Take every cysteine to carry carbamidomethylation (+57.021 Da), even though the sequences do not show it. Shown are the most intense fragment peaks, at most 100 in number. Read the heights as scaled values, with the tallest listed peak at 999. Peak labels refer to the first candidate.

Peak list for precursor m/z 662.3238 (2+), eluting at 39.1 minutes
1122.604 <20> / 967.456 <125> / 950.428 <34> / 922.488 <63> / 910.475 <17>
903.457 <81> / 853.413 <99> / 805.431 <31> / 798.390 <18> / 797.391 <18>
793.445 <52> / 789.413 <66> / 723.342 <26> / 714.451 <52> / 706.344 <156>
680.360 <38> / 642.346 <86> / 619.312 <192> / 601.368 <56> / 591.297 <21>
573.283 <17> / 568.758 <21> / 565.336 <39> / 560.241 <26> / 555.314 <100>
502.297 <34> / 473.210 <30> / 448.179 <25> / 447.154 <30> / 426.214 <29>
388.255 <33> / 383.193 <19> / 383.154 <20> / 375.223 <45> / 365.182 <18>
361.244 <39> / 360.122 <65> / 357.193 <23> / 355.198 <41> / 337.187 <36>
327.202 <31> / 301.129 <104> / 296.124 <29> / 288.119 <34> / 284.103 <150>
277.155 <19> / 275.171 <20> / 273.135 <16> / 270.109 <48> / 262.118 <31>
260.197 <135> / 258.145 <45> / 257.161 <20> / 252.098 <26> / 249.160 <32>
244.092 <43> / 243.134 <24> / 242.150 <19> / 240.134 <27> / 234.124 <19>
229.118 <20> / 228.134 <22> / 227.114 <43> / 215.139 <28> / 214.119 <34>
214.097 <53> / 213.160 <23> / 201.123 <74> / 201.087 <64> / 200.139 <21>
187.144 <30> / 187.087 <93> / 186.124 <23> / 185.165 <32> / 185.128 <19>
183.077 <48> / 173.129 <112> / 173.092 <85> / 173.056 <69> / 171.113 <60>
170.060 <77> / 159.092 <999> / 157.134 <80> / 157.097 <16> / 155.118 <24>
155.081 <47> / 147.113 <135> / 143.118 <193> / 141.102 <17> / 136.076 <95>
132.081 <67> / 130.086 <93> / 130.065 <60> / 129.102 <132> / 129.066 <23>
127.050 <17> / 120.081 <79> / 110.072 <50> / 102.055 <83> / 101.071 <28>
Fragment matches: [(147.113, "y1+"), (260.197, "y2+"), (375.223, "y3+"), (619.312, "y5+"), (706.344, "y6+"), (853.413, "y7+"), (967.456, "y8+"), (171.113, "b2+"), (357.193, "b3+"), (129.102, "y1-H2O+"), (130.086, "y1-NH3+"), (555.314, "y5-CH4SO+"), (642.346, "y6-CH4SO+"), (789.413, "y7-CH4SO+"), (903.457, "y8-CH4SO+"), (950.428, "y8-NH3+"), (568.758, "y9-NH3++"), (143.118, "a2+"), (360.122, "internal PM[Oxidation]D"), (447.154, "internal SPM[Oxidation]D"), (473.210, "internal PM[Oxidation]DL"), (120.081, "imm(F)"), (159.092, "imm(W)")]
Proposed sequence: GLWNFSPM[Oxidation]DLK [99%]
Mods: oxidation on M8
Elemental formula: C61H90N14O17S
Calculated mass: 1322.6329 Da
Bonds covered: 8 of 10
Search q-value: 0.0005
Source protein: Redox-sensing transcriptional repressor Rex (rex, A3DGE0)
Protein's organism: Acetivibrio thermocellus
Order not shown by the fragments: G1-L2, P7-M8

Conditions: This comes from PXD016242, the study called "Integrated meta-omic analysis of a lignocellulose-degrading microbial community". Experimental condition: organism: SEM1b microbial consortium (Ruminiclostridium thermocellum, Coprothermobacter proteolyticus, Methanothermobacter thermautotrophicus and others); material: cells from culture; medium: spruce cellulose medium; time: 13 h. The proteins had been digested by trypsin. Fragmentation: HCD; instrument: Q Exactive.